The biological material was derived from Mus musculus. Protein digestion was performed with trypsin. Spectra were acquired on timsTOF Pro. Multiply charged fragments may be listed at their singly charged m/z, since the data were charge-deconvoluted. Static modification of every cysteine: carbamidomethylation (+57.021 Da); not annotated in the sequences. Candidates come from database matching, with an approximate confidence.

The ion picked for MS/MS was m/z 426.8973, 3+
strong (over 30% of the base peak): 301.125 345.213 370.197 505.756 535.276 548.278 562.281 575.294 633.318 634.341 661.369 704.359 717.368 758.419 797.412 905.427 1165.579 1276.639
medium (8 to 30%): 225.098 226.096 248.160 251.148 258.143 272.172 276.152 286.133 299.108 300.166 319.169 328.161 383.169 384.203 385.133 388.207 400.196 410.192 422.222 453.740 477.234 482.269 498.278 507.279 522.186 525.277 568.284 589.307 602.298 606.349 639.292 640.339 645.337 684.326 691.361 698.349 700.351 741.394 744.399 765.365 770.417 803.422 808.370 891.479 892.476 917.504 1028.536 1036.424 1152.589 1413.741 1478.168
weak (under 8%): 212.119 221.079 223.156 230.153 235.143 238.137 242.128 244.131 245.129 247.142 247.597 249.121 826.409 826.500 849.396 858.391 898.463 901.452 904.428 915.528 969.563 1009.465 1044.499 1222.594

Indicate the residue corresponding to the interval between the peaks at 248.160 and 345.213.
Peak-to-peak difference 97.053; matches proline (P), residue mass 97.053.

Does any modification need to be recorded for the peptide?
No, none to report.

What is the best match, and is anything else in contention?
HIHFVYHPTK, probability 99%

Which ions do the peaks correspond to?
370.197: b3-H2O
535.276: b4
345.213: y3
634.341: b5
797.412: b6
505.756: y8-H2O^2
388.207: b3
1028.536: y8
507.279: a4
645.337: y5
482.269: y4
606.349: a5
400.196: int. VYH
384.203: int. HFV
251.148: b2
891.479: y7
248.160: y2
744.399: y6
230.153: y2-H2O
223.156: a2

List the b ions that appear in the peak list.
b2, b3, b4, b5 and b6.

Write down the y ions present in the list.
y2, y3, y4, y5, y6, y7 and y8.